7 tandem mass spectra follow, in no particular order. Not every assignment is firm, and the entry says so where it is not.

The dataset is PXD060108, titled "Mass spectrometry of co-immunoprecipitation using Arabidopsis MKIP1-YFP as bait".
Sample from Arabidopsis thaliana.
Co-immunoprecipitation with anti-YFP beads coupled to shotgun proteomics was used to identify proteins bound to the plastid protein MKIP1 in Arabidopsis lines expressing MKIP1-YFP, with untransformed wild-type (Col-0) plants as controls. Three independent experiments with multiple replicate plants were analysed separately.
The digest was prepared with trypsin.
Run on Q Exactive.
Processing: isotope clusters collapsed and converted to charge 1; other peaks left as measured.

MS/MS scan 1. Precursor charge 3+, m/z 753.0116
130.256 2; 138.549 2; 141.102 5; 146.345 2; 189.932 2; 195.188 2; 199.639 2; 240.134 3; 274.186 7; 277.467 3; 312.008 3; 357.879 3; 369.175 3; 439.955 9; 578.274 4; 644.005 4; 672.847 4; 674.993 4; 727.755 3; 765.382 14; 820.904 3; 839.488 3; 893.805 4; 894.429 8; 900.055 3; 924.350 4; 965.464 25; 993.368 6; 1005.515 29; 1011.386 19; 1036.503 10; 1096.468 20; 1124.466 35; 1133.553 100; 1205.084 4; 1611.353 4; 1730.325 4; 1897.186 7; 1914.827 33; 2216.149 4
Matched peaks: 1133.553 (y10), 1124.466 (b11), 1914.827 (y17), 965.464 (y8), 1096.468 (a11), 1011.386 (b10), 765.382 (y6), 1036.503 (y9), 894.429 (y7), 274.186 (y2), 993.368 (b10-H2O), 924.350 (b9), 240.134 (PAA internal), 369.175 (PAAE internal)
Likeliest peptide: VGSVDAEEDSIPAAESQFEVR, carrying a sodium ion in place of a proton (+21.982 Da) at an undetermined site (confidence 40%)

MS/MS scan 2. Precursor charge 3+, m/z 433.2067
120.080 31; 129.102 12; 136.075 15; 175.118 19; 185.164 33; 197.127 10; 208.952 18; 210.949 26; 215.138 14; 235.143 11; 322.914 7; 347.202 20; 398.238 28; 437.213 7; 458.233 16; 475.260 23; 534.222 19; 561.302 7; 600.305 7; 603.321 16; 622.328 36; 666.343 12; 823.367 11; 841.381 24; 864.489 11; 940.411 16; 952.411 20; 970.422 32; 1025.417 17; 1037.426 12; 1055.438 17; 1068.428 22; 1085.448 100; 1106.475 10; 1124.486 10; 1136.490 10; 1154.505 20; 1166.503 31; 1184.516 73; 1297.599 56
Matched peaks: 1085.448 (y9), 1184.516 (y10), 1297.599 (p), 185.164 (a2), 970.422 (y8), 1166.503 (y10-H2O), 1068.428 (y9-NH3), 952.411 (y8-H2O), 534.222 (y9-H2O^2+), 175.118 (y1), 1106.475 (b10-NH3), 600.305 (y5-NH3)
Likeliest peptide: LVDESVNSQLR + a calcium ion in place of two protons (+37.947 Da) (site open) (confidence 30%)

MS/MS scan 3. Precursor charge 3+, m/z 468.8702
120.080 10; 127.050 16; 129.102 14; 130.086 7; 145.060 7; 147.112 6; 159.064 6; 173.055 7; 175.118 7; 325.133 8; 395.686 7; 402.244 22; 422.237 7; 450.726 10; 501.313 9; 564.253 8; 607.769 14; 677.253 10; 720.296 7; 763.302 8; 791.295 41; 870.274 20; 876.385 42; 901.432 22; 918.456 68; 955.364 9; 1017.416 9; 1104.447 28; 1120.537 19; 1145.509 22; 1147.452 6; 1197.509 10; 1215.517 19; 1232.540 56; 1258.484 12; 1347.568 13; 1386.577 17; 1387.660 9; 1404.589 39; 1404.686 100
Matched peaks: 1232.540 (y11), 1404.589 (p), 1145.509 (y10), 870.274 (b9), 1215.517 (y11-NH3), 129.102 (y1-H2O), 607.769 (y11-H2O^2+), 1347.568 (y12), 1258.484 (b12), 120.080 (imm F), 564.253 (y10-H2O^2+), 145.060 (a2), 130.086 (y1-NH3), 173.055 (b2), 422.237 (y3), 147.112 (y1)
Likeliest peptide: GDSGVSAEEIFQK plus a calcium ion in place of two protons (+37.947 Da), site not determined (confidence 90%)

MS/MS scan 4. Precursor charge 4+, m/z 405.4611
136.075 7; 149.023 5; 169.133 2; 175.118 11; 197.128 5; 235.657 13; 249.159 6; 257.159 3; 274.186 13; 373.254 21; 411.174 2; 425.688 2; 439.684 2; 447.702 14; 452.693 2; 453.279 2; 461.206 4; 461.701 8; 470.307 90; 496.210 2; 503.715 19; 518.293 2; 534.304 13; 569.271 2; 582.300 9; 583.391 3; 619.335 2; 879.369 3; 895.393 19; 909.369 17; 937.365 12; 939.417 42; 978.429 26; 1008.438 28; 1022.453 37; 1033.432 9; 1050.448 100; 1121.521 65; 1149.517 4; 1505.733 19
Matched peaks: 1050.448 (b10), 470.307 (y4), 1121.521 (a11), 1022.453 (a10), 373.254 (y3), 1505.733 (y14), 274.186 (y2), 235.657 (y4^2+), 175.118 (y1), 197.128 (VP internal), 1149.517 (b11), 257.159 (a3), 169.133 (VP-CO internal), 453.279 (y4-NH3)
Likeliest peptide: LGNVVEGNTQVPVVR, carrying a calcium ion in place of two protons (+37.947 Da) at an undetermined site (confidence 40%)

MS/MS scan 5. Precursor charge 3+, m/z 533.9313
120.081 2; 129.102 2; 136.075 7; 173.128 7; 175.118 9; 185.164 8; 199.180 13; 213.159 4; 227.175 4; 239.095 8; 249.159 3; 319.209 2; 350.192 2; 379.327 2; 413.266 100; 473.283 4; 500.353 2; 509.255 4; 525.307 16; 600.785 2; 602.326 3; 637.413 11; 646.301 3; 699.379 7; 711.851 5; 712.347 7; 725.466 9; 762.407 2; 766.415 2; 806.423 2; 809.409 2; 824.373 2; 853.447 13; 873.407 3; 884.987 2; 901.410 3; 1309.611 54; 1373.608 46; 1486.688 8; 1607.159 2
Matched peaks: 1309.611 (y12-CH4SO), 1373.608 (y12), 199.180 (a2), 175.118 (y1), 1486.688 (y13), 699.379 (y6), 136.075 (imm Y), 473.283 (y4), 227.175 (b2), 873.407 (a8), 901.410 (b8), 602.326 (y5), 350.192 (y6^2+)
Likeliest peptide: ILYEM(ox)GGVPENIAR + a sodium ion in place of a proton (+21.982 Da) (site open) (confidence 40%)

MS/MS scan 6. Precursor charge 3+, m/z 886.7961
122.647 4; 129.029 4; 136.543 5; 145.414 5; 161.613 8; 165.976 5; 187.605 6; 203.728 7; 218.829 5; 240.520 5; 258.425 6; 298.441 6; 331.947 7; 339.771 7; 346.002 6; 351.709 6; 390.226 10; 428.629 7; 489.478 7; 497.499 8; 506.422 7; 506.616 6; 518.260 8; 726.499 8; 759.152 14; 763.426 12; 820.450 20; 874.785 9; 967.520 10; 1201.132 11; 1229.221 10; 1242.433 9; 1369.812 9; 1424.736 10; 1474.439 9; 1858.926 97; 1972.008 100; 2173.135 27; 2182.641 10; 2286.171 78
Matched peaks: 1972.008 (y19), 1858.926 (y18), 2286.171 (y22), 820.450 (y8), 763.426 (y7), 967.520 (y9)
Likeliest peptide: SATINSILGNQIASIDAFGLSTTSVR with a sodium ion in place of a proton (+21.982 Da) (unlocalised) (confidence 40%)

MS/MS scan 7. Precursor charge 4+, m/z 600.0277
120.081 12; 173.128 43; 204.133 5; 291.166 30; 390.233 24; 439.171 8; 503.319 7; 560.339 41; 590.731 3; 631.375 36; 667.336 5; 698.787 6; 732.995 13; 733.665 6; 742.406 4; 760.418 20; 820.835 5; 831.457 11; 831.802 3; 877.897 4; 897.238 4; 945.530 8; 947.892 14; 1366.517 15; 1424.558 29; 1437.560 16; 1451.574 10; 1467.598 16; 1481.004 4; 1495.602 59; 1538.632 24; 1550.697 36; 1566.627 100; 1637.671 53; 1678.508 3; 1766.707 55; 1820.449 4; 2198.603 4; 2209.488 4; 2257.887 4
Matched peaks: 1566.627 (b17), 1495.602 (b16), 1766.707 (b19), 1637.671 (b18), 173.128 (a2), 560.339 (y6), 1550.697 (y16), 631.375 (y7), 291.166 (y3), 1424.558 (b15), 390.233 (y4), 1538.632 (a17), 760.418 (y8), 1467.598 (a16), 120.081 (imm F), 831.457 (y9), 503.319 (y5), 204.133 (y2), 742.406 (y8-H2O), 877.897 (y18^2+)
Likeliest peptide: SIDGGAAAGFPESPEAAAEAGLVSGK + a calcium ion in place of two protons (+37.947 Da) (site open) (confidence 40%)